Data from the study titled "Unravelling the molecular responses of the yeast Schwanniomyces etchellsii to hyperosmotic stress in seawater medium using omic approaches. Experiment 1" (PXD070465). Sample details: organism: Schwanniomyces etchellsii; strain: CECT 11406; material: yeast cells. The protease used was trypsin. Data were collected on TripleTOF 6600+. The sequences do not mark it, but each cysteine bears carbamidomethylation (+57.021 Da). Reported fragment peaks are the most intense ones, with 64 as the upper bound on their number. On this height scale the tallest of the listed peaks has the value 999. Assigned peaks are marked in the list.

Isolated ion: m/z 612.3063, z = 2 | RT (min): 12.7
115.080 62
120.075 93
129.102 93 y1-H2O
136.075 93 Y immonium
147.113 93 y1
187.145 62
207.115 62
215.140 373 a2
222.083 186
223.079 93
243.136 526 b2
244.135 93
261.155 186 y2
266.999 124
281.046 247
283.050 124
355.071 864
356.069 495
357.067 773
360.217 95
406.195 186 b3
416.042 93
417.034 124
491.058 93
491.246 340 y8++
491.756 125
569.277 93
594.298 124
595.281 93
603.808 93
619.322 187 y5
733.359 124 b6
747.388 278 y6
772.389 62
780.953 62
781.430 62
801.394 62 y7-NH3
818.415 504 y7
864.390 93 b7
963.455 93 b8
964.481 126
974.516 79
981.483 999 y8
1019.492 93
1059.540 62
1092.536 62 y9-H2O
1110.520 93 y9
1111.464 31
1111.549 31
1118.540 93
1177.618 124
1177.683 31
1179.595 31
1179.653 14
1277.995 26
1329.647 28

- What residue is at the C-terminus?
  It is lysine (K).

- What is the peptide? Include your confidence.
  {"LEYAQQMVNK": "confident"}

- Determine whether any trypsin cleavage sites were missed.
  Zero.